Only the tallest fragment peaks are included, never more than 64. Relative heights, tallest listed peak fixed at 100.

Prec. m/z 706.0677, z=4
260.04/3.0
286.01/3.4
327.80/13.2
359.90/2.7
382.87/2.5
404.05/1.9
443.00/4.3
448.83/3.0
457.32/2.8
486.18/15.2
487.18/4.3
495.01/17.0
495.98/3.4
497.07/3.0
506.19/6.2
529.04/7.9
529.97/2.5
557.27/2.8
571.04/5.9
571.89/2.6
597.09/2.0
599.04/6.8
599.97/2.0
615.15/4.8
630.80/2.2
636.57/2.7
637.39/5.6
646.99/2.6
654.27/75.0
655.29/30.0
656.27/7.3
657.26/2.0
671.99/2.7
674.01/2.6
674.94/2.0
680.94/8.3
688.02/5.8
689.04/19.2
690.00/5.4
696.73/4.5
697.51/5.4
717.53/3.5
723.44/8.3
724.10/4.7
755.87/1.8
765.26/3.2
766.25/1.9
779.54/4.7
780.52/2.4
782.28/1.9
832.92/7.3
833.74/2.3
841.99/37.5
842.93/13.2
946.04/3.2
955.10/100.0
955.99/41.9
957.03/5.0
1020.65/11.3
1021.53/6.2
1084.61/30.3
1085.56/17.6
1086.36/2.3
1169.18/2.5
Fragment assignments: b19(2+) = 955.10 | y6 = 654.27 | b17(2+) = 841.99 | b21(2+) = 1084.61 | y6+i = 655.29 | y4 = 486.18 | y6(2+) = 327.80 | b20(2+) = 1020.65 | b20(3+) = 680.94 | b21(3+) = 723.44 | y4+i = 487.18 | y5 = 557.27
Possible peptides:
* N[Deamidated]GADHLLADAYSGHDGSPEMQPAPQNK (confidence 0.75)
* another sequence or form (confidence 0.25)

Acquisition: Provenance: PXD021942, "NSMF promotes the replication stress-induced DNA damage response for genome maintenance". Sample origin: Homo sapiens. Conditions of this sample: strain: HEK293T; material: cell lysate; extract: FLAG-M2 immunoprecipitation, in-gel digest. Peptides were generated by digestion with trypsin. How were the spectra acquired? On Orbitrap Fusion Lumos, using CID. The fragment scans are low resolution (about ±0.5 m/z).